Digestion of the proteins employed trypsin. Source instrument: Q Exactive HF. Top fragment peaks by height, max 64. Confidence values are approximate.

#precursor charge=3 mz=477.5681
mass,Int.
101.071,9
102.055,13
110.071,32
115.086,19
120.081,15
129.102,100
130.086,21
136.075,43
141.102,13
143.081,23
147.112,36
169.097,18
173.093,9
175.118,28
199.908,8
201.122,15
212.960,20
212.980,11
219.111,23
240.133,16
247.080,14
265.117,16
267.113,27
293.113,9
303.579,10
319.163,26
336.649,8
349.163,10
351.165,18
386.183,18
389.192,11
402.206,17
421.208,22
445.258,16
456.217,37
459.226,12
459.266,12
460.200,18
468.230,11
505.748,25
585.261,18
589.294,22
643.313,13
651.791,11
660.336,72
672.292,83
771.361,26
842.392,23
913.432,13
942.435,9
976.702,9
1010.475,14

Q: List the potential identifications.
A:
#1 KYEPAAVSEHGDK | 0.99

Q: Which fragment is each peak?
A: imm. E at 102.055 | imm. H at 110.071 | internal-AA-CO at 115.086 | y1-H2O at 129.102 | y1-NH3 at 130.086 | imm. Y at 136.075 | internal-PA-CO at 141.102 | internal-AA at 143.081 | y1 at 147.112 | internal-PA at 169.097 | internal-PAA at 240.133 | internal-YE-CO at 265.117 | internal-YE at 293.113 | y3 at 319.163 | y6++ at 336.649 | y7++ at 386.183 | b3 at 421.208 | y4 at 456.217 | y10++ at 505.748 | y5 at 585.261 | b5 at 589.294 | b6-NH3 at 643.313 | y12++ at 651.791 | b6 at 660.336 | y6 at 672.292 | y7 at 771.361 | y8 at 842.392 | y9 at 913.432 | y10 at 1010.475